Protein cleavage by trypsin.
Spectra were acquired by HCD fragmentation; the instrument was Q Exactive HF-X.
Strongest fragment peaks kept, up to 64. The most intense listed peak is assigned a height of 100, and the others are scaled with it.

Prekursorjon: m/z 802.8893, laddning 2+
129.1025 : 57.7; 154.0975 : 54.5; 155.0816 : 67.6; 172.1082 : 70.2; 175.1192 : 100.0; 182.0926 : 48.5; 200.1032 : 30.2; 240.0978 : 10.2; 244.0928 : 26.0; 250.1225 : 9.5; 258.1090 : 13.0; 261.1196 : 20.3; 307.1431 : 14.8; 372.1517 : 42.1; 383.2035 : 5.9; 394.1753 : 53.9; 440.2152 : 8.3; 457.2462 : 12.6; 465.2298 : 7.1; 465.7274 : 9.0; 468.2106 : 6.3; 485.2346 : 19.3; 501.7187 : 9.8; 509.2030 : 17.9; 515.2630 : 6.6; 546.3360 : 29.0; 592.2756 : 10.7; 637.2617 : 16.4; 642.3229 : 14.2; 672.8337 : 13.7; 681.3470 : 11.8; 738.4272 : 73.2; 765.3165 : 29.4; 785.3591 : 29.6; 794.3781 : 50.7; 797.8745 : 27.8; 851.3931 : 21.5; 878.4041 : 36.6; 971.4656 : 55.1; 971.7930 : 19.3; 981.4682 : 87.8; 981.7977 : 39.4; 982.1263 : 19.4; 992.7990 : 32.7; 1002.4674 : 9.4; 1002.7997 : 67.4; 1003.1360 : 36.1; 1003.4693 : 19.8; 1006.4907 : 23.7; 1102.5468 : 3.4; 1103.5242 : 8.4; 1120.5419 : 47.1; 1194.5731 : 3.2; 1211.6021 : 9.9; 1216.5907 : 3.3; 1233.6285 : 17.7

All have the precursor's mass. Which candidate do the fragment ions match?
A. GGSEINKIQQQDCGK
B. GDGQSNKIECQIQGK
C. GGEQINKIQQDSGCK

(C)

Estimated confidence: almost certain
Annotated peaks:
y_1-H2O	129.10
b_3	244.09
y_2	250.12
y_3	307.14
b_4	372.15
y_4	394.18
b_5-NH3	468.21
b_5	485.23
y_5	509.20
y_6	637.26
y_12-NH3 2+	672.83
y_12 2+	681.35
y_7	765.32
precursor-NH3 2+	794.38
y_8	878.40
y_9	1006.49
y_10-NH3	1103.52
y_10	1120.54
b_11-NH3	1194.57
b_11	1211.60
y_11-NH3	1216.59
y_11	1233.63